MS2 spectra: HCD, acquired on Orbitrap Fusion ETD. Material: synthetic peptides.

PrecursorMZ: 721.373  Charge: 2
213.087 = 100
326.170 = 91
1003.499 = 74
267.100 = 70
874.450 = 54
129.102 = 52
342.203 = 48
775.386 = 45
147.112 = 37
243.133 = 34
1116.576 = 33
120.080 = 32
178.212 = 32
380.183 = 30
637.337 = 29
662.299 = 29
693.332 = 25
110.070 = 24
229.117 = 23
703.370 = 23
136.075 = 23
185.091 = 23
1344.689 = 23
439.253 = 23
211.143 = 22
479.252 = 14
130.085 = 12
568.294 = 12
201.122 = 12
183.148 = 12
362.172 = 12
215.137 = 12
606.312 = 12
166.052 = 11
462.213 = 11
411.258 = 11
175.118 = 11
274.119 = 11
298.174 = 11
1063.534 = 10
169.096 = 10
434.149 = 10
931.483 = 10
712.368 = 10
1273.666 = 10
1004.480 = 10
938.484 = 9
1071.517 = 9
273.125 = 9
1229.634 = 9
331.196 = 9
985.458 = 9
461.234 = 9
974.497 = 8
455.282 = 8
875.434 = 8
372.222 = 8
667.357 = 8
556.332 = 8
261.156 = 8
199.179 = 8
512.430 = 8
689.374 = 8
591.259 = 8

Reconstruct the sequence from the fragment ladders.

The 2+ precursor at m/z 721.373 corresponds to a neutral mass of 1440.731 Da.

y-ion series, C-terminus onward, starting at 19.018 (water plus a proton):
y1 147.112: +128.094 = K
y 462.213: +315.101 = a gap, left open
y 591.259: +129.046 = E
y 662.299: +71.040 = A
y 775.386: +113.087 = L/I
y 874.450: +99.064 = V
y 1003.499: +129.049 = E
y 1116.576: +113.077 = L/I
y 1344.689: +228.113 = perhaps D + L/I, or E + V, or M + P (order unknown)
Spacing between the final y ion and MH+: 97.05 = P

The b ions, taken from the N-terminus, build up from a proton (1.007):
b2 213.087: +212.080 = perhaps D + P (order unknown)
b3 326.170: +113.083 = L/I
b4 439.253: +113.083 = L/I
b5 568.294: +129.041 = E
b6 667.357: +99.063 = V

Given the precursor mass, the b ion at 213.087 and the y ion at 1344.689 break bonds that are 115.03 apart: D

From these steps alone: PDLLEVLAE<gap 315.101>K. I and L are not distinguished.

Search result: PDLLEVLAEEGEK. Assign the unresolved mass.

- EGE: calculated 315.107, observed 315.101
Whole peptide: calculated 1440.735 Da, measured 1440.731.

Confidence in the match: secure
Fragment ions: 129.102 y1-18, 130.085 y1-17, 147.112 y1, 185.091 a2, 201.122 internal DL-28, 213.087 b2, 215.137 internal LE-28, 229.117 internal DL, 243.133 internal LE, 298.174 a3, 326.170 b3, 342.203 internal DLL, 411.258 a4, 439.253 b4, 455.282 internal LLEV, 462.213 y4, 568.294 b5, 591.259 y5, 662.299 y6, 667.357 b6, 712.368 p-18^2, 775.386 y7, 874.450 y8, 1003.499 y9, 1116.576 y10, 1229.634 y11, 1344.689 y12